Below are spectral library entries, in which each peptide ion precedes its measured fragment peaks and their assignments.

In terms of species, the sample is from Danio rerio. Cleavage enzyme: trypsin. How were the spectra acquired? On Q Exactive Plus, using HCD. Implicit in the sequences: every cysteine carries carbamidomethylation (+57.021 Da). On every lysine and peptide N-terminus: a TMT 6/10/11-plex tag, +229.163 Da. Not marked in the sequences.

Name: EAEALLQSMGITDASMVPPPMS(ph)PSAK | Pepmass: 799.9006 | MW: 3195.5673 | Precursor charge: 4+
104.052;16.6 Imm-M
120.080;14.7
195.111;16.0 internal PP
198.085;11.1
230.168;17.9 whole tag
248.178;15.9
350.709;13.4 y5-H3PO4++
372.206;10.1
376.272;26.5 y1
428.748;19.1
436.142;15.2
447.308;10.6 y2
473.323;23.9
492.222;23.7
513.281;45.5 y8-H3PO4++
527.287;28.2
536.292;30.5
552.128;9.6
561.807;100.0 y9-H3PO4++
562.268;27.0 y8++
592.806;10.0
601.381;12.0
605.363;13.1
605.697;21.6
610.795;73.9 y9++
630.323;51.3 b4
631.390;40.3 y4
638.049;11.4
670.398;12.7
743.406;71.3 b5
856.489;47.4 b6
907.543;14.5
928.503;15.3 y7-H3PO4
956.562;9.6
984.547;27.9 b7
1025.554;15.9 y8-H3PO4
1053.569;10.6 b8-H2O
1071.577;11.7 b8
1122.607;35.2 y9-H3PO4
1259.635;17.3 b10
ID confidence: secure

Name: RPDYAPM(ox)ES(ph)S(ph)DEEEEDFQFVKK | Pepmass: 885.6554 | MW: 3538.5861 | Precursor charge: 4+
120.080;24.9 Imm-F
230.168;24.6 whole tag
248.179;10.7
299.677;60.7 b3++
376.273;20.3 y1
381.208;12.7 b4++
386.268;17.4 b1
416.726;32.0 b5++
490.335;11.6 y4++
598.346;12.1 b3
627.897;35.5 y6++
650.357;13.0
749.931;11.5 y8++
814.452;13.6 y9++
816.408;11.6
816.658;10.9
820.659;43.2
820.909;60.8
821.161;59.1
832.156;16.1
832.405;13.2
832.444;13.2 b5
832.658;23.1
832.907;17.2
836.407;11.6
836.658;71.5
836.909;99.8
837.159;100.0
841.158;14.6
841.409;16.7
845.151;19.1
845.404;22.6
845.654;34.3
857.152;13.3
857.401;14.7
861.152;49.3 precursor-H3PO4++++
861.403;57.8 precursor-H3PO4++++ M+1
861.653;63.4 precursor-H3PO4++++ M+2
878.972;11.2 y10++
943.498;13.2 y11++
ID confidence: secure

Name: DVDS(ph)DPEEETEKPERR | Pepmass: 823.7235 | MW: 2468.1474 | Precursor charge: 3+
112.088;1.9 Imm-R-NH3
175.120;12.7 y1
230.169;3.8 whole tag
331.219;3.5 y2
345.196;4.1 b1
444.264;1.7 b2
457.788;3.6 y5++
559.290;11.2 b3
572.833;3.0 y7++
628.309;2.6 b4-H3PO4
637.354;2.4 y8++
701.875;2.5 y9++
736.871;2.8
739.027;5.1
743.338;19.0 b5-H3PO4
753.375;2.5
761.348;11.0
766.386;2.6
766.888;3.7
771.050;4.8
775.392;9.0
775.893;10.8
777.054;14.9
784.907;5.9
785.057;8.4
785.389;14.6
790.725;8.6
791.060;100.0 precursor-H3PO4+++
797.064;7.8
805.917;9.9 y11-H2O++
814.420;1.9
814.922;41.1 y11++
817.715;2.6 precursor-H2O+++
841.314;6.2 b5
906.945;4.7 y13-H3PO4++
1013.995;1.9 y15-H3PO4++
1079.026;1.7
1099.030;4.0 b15-H3PO4++
1107.527;2.8
1108.031;4.9
ID confidence: secure

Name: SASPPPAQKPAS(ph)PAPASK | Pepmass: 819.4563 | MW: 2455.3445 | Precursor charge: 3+
110.071;7.1
136.075;6.8
175.118;3.6
230.169;19.1 whole tag
248.180;11.8
272.170;10.6
317.201;4.4 b1
376.274;5.1 y1
388.237;6.2 b2
463.306;3.3 y2
475.269;19.9 b3
631.394;19.2 y4
647.894;4.4
661.891;26.0 b9++
697.429;3.0 y10-H3PO4++
698.343;11.3
745.935;4.6 b11++
779.945;3.1
780.447;37.4 b12-H3PO4++
786.459;9.9
786.792;100.0 precursor-H3PO4+++
789.453;3.4
792.795;27.7
794.675;3.3
795.901;2.9
799.483;29.7 y6
813.445;5.0 precursor-H2O+++
864.491;3.8 b14-H3PO4++
868.505;3.8 y7-H3PO4
894.027;3.1 y14-H3PO4++
913.484;2.7 b14++
942.554;9.6 y15-H3PO4++
951.557;2.8
965.521;2.7 b8
991.545;2.7 y15++
1036.593;8.7 y9-H3PO4
1101.124;5.1
1102.627;7.8
1134.572;2.9 y9
1171.496;2.7
ID confidence: secure